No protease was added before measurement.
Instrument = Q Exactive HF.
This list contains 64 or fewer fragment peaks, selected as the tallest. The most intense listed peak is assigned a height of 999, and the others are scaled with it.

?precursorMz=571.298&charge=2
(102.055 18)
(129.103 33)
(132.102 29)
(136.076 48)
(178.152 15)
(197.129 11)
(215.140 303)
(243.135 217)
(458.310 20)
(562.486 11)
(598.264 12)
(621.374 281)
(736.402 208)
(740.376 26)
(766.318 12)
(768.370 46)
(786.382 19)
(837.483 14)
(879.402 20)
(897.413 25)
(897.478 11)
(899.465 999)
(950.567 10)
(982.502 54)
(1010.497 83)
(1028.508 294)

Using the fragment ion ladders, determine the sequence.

The precursor is at m/z 571.298, its charge is 2+, and its neutral mass is 1140.581 Da.

y-ion series, C-terminus onward, starting at 19.018 (water plus a proton):
y1 132.102: +113.084 = L/I
y 458.310: +326.208 = a gap, not read here
y 621.374: +163.064 = Y
y 736.402: +115.028 = D
y 899.465: +163.063 = Y
y 1028.508: +129.043 = E
Subtract the last y ion from the whole peptide (MH+): 113.08 = L/I

Reading from the N-terminal end, the b series starts at a proton (1.007):
b2 243.135: +242.128 = possibly E + L/I, or K + N
b 897.413: +654.278 = a gap, not read here
b 1010.497: +113.084 = L/I
Step from the last b ion to MH+ less water: 113.08 = L/I

From b 897.413, y 458.310 and the neutral mass: 213.13 = possibly G + R, or N + V

Reading, N- to C-terminus: LEYDY<gap 213.13>LL (unresolved stretches are given as masses). L = Leu or Ile.

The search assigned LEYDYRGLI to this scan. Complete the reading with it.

- RG: calculated 213.123, observed 213.13
Total: 1140.582 Da calculated, 1140.581 Da from the precursor.

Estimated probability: 0.99
Fragment ions: y1 = 132.102, y4 = 458.310, y5 = 621.374, y6 = 736.402, y7 = 899.465, y8 = 1028.508, b2 = 243.135, b7 = 897.413, b8 = 1010.497, b7-H2O = 879.402, a2 = 215.140, a8 = 982.502, int. YDYR = 598.264, Imm-E = 102.055, Imm-Y = 136.076